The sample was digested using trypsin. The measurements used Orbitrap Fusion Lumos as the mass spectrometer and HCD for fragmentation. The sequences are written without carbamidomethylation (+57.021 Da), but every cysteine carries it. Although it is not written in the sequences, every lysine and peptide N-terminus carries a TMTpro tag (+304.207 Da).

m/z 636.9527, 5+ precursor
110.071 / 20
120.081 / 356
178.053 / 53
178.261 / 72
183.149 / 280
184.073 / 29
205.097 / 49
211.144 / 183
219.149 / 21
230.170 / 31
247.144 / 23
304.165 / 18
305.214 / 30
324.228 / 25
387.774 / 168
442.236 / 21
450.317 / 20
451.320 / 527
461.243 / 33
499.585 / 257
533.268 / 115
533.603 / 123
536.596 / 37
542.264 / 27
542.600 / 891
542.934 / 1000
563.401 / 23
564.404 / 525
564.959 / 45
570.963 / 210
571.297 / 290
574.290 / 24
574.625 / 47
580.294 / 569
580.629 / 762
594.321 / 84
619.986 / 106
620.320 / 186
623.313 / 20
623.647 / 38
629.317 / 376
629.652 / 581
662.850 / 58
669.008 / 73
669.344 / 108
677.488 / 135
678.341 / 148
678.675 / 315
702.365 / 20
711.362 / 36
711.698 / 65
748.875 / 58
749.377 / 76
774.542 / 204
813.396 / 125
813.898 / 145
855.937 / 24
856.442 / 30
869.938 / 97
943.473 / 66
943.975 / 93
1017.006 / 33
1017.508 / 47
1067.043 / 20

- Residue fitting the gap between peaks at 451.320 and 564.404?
  Subtraction gives 113.084, which matches the residue mass of leucine or isoleucine (L/I) (113.084).

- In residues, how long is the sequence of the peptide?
  It has 23 residues.

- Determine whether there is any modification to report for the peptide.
  Nope.

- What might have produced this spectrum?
  RPQTVEGDHGDEIFFVFGAPLLK
P(correct): 98%

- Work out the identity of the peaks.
  451.320 is y1 +K | 564.404 is y2 +L | 677.488 is y3 +L | 774.542 is y4 +P | 387.774 is y4++ | 594.321 is b8++ | 662.850 is b9++ +H | 442.236 is b9+++ | 461.243 is b10+++ +G | 748.875 is b11++ +D | 499.585 is b11+++ | 813.396 is b12++ +E | 542.600 is b12+++ | 869.938 is b13++ +I | 580.294 is b13+++ | 943.473 is b14++ +F | 629.317 is b14+++ | 1017.006 is b15++ +F | 678.341 is b15+++ | 711.362 is b16+++ +V | 183.149 is internal PL-CO | 205.097 is internal FG | 211.144 is internal PL | 219.149 is internal FV-CO | 247.144 is internal FV | 304.165 is internal VFG | 324.228 is internal PLL | 110.071 is imm H | 120.081 is imm F | 305.214 is tag ion | 542.934 is b12+++ 13C | 580.629 is b13+++ 13C | 629.652 is b14+++ 13C | 678.675 is b15+++ 13C | 711.698 is b16+++ 13C | 749.377 is b11++ 13C | 813.898 is b12++ 13C | 943.975 is b14++ 13C | 1017.508 is b15++ 13C

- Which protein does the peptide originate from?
  Carboxylesterase 1C (Ces1c, P23953), residues 447 to 469.

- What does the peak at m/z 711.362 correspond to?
  The signal at m/z 711.362 corresponds to b16+++, namely the first 16 residues (RPQTVEGDHGDEIFFV), charge 3+.